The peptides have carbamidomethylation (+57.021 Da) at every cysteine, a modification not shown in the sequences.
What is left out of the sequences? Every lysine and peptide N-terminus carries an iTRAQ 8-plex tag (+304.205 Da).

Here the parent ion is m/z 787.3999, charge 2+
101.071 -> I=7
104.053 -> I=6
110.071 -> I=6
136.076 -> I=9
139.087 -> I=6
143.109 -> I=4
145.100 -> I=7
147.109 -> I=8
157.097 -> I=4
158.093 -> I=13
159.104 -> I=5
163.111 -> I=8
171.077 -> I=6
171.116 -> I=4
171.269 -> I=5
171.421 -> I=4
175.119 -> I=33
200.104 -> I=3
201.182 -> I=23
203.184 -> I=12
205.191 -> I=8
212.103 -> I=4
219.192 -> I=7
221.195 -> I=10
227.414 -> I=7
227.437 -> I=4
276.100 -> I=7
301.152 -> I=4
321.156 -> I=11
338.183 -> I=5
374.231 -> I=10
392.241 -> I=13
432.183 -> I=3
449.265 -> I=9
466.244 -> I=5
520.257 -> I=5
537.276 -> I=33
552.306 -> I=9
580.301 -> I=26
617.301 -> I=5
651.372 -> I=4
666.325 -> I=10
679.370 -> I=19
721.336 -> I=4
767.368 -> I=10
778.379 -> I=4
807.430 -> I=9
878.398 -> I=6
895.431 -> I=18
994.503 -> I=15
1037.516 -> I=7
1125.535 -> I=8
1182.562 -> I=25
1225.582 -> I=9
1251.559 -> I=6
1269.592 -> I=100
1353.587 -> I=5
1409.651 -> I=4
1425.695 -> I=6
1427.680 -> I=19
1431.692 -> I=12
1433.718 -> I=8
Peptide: SGMVQTEAQYR, very high, 99%
Modified residues: only the fixed ones
Explained intensity: 47%
Bonds covered: 10 of 10
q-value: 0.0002
Stretches of unproven order: none
Peaks accounted for: y1 +R 175.119; y2 +Y 338.183; y3 +Q 466.244; y4 +A 537.276; y5 +E 666.325; y6 +T 767.368; y7 +Q 895.431; y8 +V 994.503; y9 +M 1125.535; y10 +G 1182.562; b1 +S 392.241; b2 +G 449.265; b3 +M 580.301; b4 +V 679.370; b5 +Q 807.430; b7 +TE 1037.516; y1-NH3 158.093; y2-NH3 321.156; y4-NH3 520.257; y7-NH3 878.398; a3 552.306; AQ internal 200.104; Imm-Q 101.071; Imm-M 104.053; Imm-Y 136.076

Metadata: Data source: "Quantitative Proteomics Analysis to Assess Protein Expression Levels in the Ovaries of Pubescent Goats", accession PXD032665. Origin (species): Capra hircus. The sample: strain: Anhui white goat; material: ovary; itraq mix: prepubertal and pubertal ovaries. The protease used was trypsin. The instrument used was Q Exactive HF.